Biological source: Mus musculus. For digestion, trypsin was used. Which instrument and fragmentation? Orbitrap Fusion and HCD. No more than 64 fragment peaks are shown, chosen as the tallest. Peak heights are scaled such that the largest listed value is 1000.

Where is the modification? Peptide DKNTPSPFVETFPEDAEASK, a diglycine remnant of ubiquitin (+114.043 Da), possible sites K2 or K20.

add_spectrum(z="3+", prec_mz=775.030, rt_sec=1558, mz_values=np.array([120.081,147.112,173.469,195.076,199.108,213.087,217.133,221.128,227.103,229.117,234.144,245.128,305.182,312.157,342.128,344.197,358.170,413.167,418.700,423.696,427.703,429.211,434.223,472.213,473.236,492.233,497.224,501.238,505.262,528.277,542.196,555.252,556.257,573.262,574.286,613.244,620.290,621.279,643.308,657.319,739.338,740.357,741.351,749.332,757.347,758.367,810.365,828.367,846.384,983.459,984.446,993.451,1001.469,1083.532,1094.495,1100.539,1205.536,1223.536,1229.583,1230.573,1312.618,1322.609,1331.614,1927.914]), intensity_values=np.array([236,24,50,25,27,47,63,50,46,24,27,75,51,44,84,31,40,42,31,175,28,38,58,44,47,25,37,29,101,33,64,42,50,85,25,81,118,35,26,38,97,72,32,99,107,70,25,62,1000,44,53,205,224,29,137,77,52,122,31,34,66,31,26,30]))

Modification at K2 explains y8 at 846.384, y9 at 993.451 and b8 at 1001.469; modification at K20 does not. The modified residue is K2: DK(+114.04)NTPSPFVETFPEDAEASK.

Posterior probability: 0.99
Ions assigned: 120.08: imm F | 147.11: y1 | 199.11: internal TP | 217.13: internal PF-CO | 227.10: internal PE | 229.12: internal VE | 234.14: y2 | 245.13: internal PF | 305.18: y3 | 342.13: internal PED | 344.20: internal PFV | 358.17: b2 | 413.17: internal PEDA | 418.70: b7-H2O++ | 423.70: y8++ | 427.70: b7++ | 429.21: internal PSPF | 434.22: y4 | 472.21: b3 | 473.24: internal PFVE | 492.23: b8-H2O++ | 497.22: y9++ | 501.24: b8++ | 505.26: y5 | 528.28: internal PSPFV | 555.25: b4-H2O | 573.26: b4 | 574.29: internal PFVET | 613.24: internal PEDAEA | 620.29: y6 | 657.32: internal PSPFVE | 749.33: y7 | 757.35: b6 | 828.37: y8-H2O | 846.38: y8 | 983.46: y18++ | 984.45: b8-NH3 | 993.45: y9 | 1001.47: b8 | 1094.50: y10 | 1100.54: b9 | 1205.54: y11-H2O | 1223.54: y11 | 1229.58: b10 | 1312.62: b11-H2O | 1322.61: y12